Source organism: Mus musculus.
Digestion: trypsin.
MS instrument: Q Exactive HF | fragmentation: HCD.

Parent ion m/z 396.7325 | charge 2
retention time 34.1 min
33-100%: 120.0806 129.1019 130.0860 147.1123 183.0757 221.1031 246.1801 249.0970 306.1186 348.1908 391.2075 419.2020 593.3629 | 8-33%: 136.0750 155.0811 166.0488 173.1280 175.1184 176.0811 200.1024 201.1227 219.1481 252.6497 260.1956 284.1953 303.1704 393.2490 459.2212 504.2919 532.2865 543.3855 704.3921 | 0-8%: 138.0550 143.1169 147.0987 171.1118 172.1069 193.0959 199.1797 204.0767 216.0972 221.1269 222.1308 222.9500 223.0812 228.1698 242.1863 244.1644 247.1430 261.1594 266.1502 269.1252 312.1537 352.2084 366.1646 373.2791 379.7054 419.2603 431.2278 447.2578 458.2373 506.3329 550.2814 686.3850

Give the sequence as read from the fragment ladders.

The precursor at m/z 396.7325, charge 2+, has a neutral mass of 791.450 Da.

y series (read from the C-terminus; start 19.018, water plus a proton):
y1 147.1123: +128.0945 = K
y2 246.1801: +99.0678 = V
y3 393.2490: +147.0689 = F
y4 506.3329: +113.0839 = L/I
y5 593.3629: +87.0300 = S
What is left from the last y ion to MH+: 199.09 = possibly A + Q

So far the sequence reads [199.09]SLFVK, with masses in place of the unread parts. Each L may be isoleucine.

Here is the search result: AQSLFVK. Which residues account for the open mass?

- AQ: calculated 199.096, observed 199.09
Its calculated mass is 791.454 Da, and the precursor gives 791.450.

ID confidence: near certain
Ion assignments: 120.0806 (F immonium) | 129.1019 (y1-H2O) | 130.0860 (y1-NH3) | 147.1123 (y1) | 172.1069 (a2) | 183.0757 (b2-NH3) | 200.1024 (b2) | 228.1698 (y2-H2O) | 246.1801 (y2) | 269.1252 (b3-H2O) | 348.1908 (int. SLF) | 352.2084 (y6-H2O^2+) | 393.2490 (y3) | 447.2578 (int. SLFV) | 506.3329 (y4) | 593.3629 (y5) | 704.3921 (y6-NH3)